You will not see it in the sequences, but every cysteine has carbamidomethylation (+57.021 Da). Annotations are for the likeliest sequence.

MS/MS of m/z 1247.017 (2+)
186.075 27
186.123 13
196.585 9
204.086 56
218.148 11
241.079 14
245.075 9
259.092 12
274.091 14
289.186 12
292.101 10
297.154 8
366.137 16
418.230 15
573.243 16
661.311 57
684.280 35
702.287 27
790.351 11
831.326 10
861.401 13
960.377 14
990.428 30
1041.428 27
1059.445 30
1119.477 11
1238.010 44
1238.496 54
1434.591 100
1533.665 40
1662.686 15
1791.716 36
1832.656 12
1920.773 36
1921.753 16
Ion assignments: 218.148: y2; 289.186: y3; 418.230: y4; 661.311: y7; 790.351: y8; 861.401: y9; 990.428: y10; 1119.477: y11; 1434.591: y14; 1533.665: y15; 1662.686: y16; 1791.716: y17; 1920.773: y18; 259.092: b2; 573.243: b5; 702.287: b6; 831.326: b7; 960.377: b8; 1059.445: b9; 241.079: b2-H2O; 684.280: b6-H2O; 1041.428: b9-H2O; 1238.010: precursor-H2O^2+; 1238.496: precursor-NH3^2+; 186.123: int(GK)
Leading candidate: EEEGKEEEVGEEEEAEGGEEAAK
Assignment confidence: high
Alternative assignments: none found
Modifications: none | Formula: C99H153N25O50 | Monoisotopic mass: 2492.0198 Da | Explained intensity: 79% | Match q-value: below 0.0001 | Protein's organism: Macaca mulatta | Residues the ladder does not order: E3-K5, G10-E12, G17-E19, A22-K23

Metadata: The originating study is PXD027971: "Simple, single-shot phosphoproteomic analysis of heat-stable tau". Organisms in this study: Macaca mulatta and Rattus norvegicus. Conditions of this sample: material: dorsolateral prefrontal cortex; time: 19.5 years of age; age group: aged, low tau phosphorylation; extract: heat-stable fraction, TiO2 phosphopeptide enrichment. The protease used was trypsin. For these measurements the instrument was Q Exactive.